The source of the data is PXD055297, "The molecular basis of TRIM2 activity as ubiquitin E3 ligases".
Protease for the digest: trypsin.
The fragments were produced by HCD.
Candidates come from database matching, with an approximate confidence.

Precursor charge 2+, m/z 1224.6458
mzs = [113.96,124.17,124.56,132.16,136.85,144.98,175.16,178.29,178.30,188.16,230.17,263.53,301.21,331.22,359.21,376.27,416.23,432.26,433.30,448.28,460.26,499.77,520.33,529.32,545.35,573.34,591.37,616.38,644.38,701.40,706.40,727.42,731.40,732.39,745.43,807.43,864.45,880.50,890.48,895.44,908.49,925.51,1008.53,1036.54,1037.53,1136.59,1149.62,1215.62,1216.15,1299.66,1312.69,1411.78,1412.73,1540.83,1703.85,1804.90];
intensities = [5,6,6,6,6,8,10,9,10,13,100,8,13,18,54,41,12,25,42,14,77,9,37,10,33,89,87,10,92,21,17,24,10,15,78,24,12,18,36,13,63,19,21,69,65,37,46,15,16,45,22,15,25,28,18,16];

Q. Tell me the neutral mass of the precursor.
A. Subtract 1.00728 from the m/z and multiply the result by 2: 2447.277 Da.

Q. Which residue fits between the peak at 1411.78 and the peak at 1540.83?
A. gap=129.05; residue=glutamate (E); residue mass=129.04

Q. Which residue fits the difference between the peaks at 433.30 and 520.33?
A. Gap: 87.03 | Match: serine (S) | Residue mass: 87.03

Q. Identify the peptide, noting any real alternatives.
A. [+229.1629]-ETIATYQLYVETTDASGK[+229.1629]
Conf.: near certain, 99%

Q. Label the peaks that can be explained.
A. intact tag = 230.17; a1 = 331.22; b1 = 359.21; y1 = 376.27; a2 = 432.26; y2 = 433.30; b2 = 460.26; y3 = 520.33; a3 = 545.35; b3 = 573.34; y4 = 591.37; a4 = 616.38; b4 = 644.38; y5 = 706.40; b5-H2O = 727.42; b5 = 745.43; y6 = 807.43; a6 = 880.50; b6-H2O = 890.48; b6 = 908.49; b7 = 1036.54; y8 = 1037.53; y9 = 1136.59; b8 = 1149.62; precursor-NH3(2+) = 1216.15; y10 = 1299.66; b9 = 1312.69; b10 = 1411.78; y11 = 1412.73; b11 = 1540.83; y13 = 1703.85; y14 = 1804.90